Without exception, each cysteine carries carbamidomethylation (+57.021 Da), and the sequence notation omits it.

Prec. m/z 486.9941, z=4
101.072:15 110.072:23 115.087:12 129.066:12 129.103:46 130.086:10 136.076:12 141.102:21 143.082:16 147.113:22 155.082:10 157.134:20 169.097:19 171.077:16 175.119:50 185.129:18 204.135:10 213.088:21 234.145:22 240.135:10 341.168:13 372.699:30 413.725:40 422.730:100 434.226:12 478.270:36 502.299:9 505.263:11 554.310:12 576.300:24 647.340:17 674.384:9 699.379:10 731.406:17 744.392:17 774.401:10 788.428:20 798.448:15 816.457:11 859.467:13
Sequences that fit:
1. KKTDEATPDSGAPAAAAESK | 0.90
Molecular formula: C80H133N23O33; Monoisotopic mass: 1943.9436 Da; Mass error: +1.9 ppm; Bond coverage: 9 of 19; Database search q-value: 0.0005; Neutral mass: 1943.947 Da; Residues the ladder does not order: T3-T7, P8-A12, A17-E18
Explained peaks:
129.103  b2++
130.086  y1-NH3
147.113  y1
234.145  y2
240.135  internal APA
372.699  y8++
434.226  y4
505.263  y5
576.300  y6
647.340  y7
744.392  y8
774.401  b7

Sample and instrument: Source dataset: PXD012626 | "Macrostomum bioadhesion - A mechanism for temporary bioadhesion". The specimen is from Macrostomum lignano. Experimental condition: strain: DV1; material: tail tissue; extract: deglycosylated. Digestion enzyme: trypsin. MS instrument: Q Exactive | fragmentation: HCD.